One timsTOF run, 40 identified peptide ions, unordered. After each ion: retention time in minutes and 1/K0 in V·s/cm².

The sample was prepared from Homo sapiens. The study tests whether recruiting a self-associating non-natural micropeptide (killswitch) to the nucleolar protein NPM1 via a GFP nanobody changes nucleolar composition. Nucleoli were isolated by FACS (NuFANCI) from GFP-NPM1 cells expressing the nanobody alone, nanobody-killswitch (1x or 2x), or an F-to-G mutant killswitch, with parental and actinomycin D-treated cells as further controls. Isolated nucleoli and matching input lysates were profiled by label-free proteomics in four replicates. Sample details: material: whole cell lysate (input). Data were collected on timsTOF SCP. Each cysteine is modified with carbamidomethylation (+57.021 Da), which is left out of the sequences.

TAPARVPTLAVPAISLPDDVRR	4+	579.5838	44.2	0.920
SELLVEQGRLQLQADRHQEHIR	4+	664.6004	28.3	0.889
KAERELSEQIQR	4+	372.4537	13.9	0.725
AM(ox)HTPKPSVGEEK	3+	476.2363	11.3	0.821
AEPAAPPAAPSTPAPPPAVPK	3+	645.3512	29.7	0.959
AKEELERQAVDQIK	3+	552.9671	19.6	0.847
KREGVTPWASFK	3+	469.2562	27.0	0.777
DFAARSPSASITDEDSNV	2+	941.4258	30.0	1.115
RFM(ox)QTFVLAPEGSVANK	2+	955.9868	34.5	1.157
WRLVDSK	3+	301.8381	21.2	0.655
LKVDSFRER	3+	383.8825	17.1	0.716
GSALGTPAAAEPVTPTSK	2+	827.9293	26.0	1.048
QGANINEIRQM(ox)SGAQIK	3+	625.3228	30.0	0.880
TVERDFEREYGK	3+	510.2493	17.9	0.807
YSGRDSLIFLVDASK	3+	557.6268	43.3	0.837
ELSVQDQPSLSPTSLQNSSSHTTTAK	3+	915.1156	31.2	1.099
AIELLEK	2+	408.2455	29.5	0.750
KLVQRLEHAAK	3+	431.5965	12.5	0.754
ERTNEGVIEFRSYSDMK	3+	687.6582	29.1	0.947
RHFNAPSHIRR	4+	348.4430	11.2	0.696
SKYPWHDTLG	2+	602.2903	26.3	0.909
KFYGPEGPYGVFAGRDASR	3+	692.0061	32.6	0.987
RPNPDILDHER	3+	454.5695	17.6	0.769
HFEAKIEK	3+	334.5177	13.1	0.685
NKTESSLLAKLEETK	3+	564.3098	32.3	0.858
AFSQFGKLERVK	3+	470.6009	25.7	0.779
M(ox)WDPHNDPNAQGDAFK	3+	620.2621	22.6	0.850
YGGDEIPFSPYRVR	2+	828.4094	36.3	1.072
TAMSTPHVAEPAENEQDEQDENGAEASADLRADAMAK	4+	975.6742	30.0	1.091
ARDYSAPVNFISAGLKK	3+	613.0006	36.2	0.869
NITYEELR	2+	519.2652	25.2	0.870
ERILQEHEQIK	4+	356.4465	15.8	0.692
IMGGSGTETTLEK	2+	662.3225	20.2	0.940
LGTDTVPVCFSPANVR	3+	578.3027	27.8	0.842
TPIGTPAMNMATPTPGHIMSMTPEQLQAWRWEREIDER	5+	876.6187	49.5	1.046
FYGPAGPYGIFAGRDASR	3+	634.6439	40.1	0.920
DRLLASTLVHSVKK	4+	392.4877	26.8	0.714
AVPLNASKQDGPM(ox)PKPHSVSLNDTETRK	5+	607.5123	19.5	0.884
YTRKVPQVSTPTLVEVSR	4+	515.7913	30.1	0.852
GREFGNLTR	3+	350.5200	17.3	0.706